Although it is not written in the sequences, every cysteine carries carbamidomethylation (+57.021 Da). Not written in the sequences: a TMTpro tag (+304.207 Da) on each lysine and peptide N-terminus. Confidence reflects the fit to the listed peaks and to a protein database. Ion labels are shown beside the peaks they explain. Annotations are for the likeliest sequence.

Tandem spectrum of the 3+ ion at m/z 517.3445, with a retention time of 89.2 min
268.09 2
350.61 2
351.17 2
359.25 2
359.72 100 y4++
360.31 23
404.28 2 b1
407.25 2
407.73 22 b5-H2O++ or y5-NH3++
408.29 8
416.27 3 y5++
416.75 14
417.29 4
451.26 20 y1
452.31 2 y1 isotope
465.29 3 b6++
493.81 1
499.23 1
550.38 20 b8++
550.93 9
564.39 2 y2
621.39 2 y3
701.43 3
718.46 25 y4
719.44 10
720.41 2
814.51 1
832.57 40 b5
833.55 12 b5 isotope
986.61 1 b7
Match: VTLTIPGLK
ID confidence: 99%
Modified residues: only the fixed ones
Calculated monoisotopic mass: 1549.0100 Da
Error: +1.1 ppm
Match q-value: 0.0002
Precursor neutral mass: 1549.012 Da

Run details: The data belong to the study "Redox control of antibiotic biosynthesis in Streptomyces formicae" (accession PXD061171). The sample was prepared from Streptomyces formicae. Sample conditions: material: whole-cell biomass; medium: SFM agar; time: 5 days growth. Digest: trypsin. The peptide ions were fragmented by CID; the mass spectrometer was Orbitrap Eclipse. Fragment tolerance: 0.5 m/z.